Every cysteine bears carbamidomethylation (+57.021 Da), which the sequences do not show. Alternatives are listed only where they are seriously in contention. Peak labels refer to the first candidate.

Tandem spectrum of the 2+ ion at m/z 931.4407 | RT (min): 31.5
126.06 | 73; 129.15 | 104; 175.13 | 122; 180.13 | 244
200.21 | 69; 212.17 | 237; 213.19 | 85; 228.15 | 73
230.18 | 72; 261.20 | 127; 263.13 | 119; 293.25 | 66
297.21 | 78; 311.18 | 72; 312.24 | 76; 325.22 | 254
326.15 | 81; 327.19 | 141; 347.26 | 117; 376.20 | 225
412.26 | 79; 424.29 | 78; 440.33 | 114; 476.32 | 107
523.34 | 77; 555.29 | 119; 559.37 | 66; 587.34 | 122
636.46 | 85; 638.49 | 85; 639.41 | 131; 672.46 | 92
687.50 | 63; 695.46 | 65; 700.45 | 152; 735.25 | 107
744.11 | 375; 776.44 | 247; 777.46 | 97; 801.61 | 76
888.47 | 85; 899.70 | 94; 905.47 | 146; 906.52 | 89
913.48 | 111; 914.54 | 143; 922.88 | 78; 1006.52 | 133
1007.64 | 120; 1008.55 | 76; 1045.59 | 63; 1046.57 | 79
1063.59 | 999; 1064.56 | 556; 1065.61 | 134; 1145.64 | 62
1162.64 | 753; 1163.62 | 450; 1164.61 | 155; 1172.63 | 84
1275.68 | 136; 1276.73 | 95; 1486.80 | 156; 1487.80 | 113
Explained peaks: {"y1": 175.13, "y3": 347.26, "y4": 476.32, "y5": 639.41, "y6": 776.44, "y7": 905.47, "y8": 1006.52, "y9": 1063.59, "y10": 1162.64, "y11": 1275.68, "y11^2": 638.49, "y12^2": 695.46, "y13": 1486.80, "y13^2": 744.11, "y14^2": 801.61, "b2": 261.20, "b3": 376.20, "b5": 587.34, "b6": 700.45, "y2-H2O": 228.15, "y7-NH3": 888.47, "y9-H2O": 1045.59, "y9-NH3": 1046.57, "y9-H2O^2": 523.34, "y10-NH3": 1145.64, "a5": 559.37, "a6": 672.46, "y6 iso1": 777.46, "y7 iso1": 906.52, "y9 iso1": 1064.56, "y10 iso1": 1163.62, "y11 iso1": 1276.73, "y13 iso1": 1487.80}
Suggested sequence: IM[Oxidation]DPNIVGTEHYETAR
Est. probability: 0.99
PTMs: oxidation on M2 | Formula: C79H124N22O28S | Precursor mass error: -0.4 ppm | Explained intensity: 65% | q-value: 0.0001 | From protein: ATP synthase subunit beta (A0A913WY50) | Residues: 419-434 | Organism: Exaiptasia diaphana | Measured neutral mass: 1860.867 Da | Stretches of unproven order: I1-M2, T14-A15

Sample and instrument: The material is from Exaiptasia diaphana. Host fraction separated from symbionts by centrifugation, freeze-dried; proteins from metabolite-extraction pellet by filter-aided prep (SDC, reduction, alkylation, trypsin), C18 desalting; nanoLC C18 gradient, Orbitrap Fusion Lumos DDA top-20 HCD, ion-trap MS2. Sample details: material: host tissue fraction (symbionts removed). Proteolytic enzyme: trypsin. The instrument was Orbitrap Fusion Lumos, and the fragmentation method was HCD. Expect fragment mass errors of up to 0.5 m/z.